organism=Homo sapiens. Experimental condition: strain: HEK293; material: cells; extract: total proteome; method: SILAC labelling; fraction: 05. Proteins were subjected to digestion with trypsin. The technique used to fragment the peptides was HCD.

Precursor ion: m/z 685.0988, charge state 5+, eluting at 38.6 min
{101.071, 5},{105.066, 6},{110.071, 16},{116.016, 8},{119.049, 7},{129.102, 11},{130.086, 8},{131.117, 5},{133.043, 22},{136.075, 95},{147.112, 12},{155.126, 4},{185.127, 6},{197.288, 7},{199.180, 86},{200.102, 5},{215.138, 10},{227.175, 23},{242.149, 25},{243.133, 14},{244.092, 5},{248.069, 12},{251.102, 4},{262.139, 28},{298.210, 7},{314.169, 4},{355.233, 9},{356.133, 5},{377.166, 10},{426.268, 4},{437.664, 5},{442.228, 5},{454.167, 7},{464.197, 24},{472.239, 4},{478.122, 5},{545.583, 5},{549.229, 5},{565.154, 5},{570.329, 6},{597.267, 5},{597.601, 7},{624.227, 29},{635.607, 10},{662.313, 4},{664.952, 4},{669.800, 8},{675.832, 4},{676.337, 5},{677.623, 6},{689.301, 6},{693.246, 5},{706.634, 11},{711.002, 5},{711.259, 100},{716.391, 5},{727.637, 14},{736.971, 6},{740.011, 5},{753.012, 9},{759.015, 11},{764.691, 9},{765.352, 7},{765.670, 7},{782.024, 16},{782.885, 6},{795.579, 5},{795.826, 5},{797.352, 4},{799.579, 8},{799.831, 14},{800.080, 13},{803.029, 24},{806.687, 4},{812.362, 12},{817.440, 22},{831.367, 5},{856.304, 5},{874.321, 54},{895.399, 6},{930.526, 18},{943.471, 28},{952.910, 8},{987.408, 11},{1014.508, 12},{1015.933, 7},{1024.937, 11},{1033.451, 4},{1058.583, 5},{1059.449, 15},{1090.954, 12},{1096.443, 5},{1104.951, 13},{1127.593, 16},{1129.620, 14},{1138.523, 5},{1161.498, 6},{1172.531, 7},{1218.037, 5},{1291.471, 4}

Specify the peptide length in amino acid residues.
Length: 29 residues.

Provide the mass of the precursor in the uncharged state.
3420.458 Da [(m/z − 1.00728) × 5].

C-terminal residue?
The residue is lysine (K).

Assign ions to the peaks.
147.112 (y1 +K) | 262.139 (y2 +D) | 377.166 (y3 +D) | 464.197 (y4 +S) | 624.227 (y5 +C[+57.0215]) | 711.259 (y6 +S) | 356.133 (y6++) | 874.321 (y7 +Y) | 437.664 (y7++) | 987.408 (y8 +L) | 227.175 (b2 +LI) | 662.313 (b12++) | 782.885 (b14++ +IQ) | 711.002 (b18+++) | 740.011 (b19+++ +S) | 759.015 (b20+++ +G) | 1218.037 (b21++ +C[+57.0215]) | 812.362 (b21+++) | 129.102 (y1-H2O) | 130.086 (y1-NH3) | 693.246 (y6-H2O) | 856.304 (y7-H2O) | 199.180 (a2) | 242.149 (internal IQ) | 244.092 (internal QD) | 248.069 (internal SC[+57.0215]) | 251.102 (internal YS) | 478.122 (internal C[+57.0215]SDD) | 101.071 (immonium Q) | 110.071 (immonium H) | 133.043 (immonium C(cam)) | 136.075 (immonium Y)

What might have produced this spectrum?
  LISGGHDNRVNC[+57.0215]IQWHQDSGC[+57.0215]LYSC[+57.0215]SDDK: 0.99